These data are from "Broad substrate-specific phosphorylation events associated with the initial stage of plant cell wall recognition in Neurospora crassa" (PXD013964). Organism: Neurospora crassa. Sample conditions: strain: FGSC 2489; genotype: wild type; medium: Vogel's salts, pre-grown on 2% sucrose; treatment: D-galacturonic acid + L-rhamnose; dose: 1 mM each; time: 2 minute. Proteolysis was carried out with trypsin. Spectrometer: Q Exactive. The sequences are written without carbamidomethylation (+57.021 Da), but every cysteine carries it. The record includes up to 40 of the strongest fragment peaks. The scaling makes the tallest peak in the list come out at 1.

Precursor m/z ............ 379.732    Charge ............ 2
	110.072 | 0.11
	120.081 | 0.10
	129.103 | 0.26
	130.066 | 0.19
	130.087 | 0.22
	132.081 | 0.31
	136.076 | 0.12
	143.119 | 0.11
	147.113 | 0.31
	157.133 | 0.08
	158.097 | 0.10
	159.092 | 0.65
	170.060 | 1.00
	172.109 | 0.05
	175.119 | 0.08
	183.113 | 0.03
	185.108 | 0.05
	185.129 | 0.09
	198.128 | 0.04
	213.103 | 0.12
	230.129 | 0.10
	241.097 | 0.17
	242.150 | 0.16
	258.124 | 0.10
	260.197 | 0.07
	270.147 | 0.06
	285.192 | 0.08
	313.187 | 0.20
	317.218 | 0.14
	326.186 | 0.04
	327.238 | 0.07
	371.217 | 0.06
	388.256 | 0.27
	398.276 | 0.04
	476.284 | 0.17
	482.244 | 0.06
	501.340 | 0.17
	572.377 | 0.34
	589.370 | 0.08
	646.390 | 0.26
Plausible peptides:
1) WAIAGIK	high, 99%
Modified residues: none; Chemical formula: C37H59N9O8; Calculated mass: 757.4487 Da; Source protein: ER membrane protein complex subunit 1 (NCU00614, Q7SI37); Residues: 542-548; Species: Neurospora crassa; Residues whose order the peaks leave open: none
Annotated peaks: 147.113 y1, 260.197 y2, 317.218 y3, 388.256 y4, 501.340 y5, 572.377 y6, 258.124 b2, 129.103 y1-H2O, 130.087 y1-NH3, 230.129 a2, 371.217 prec-NH3²⁺, 242.150 int IAG, 313.187 int AIAG, 159.092 imm. W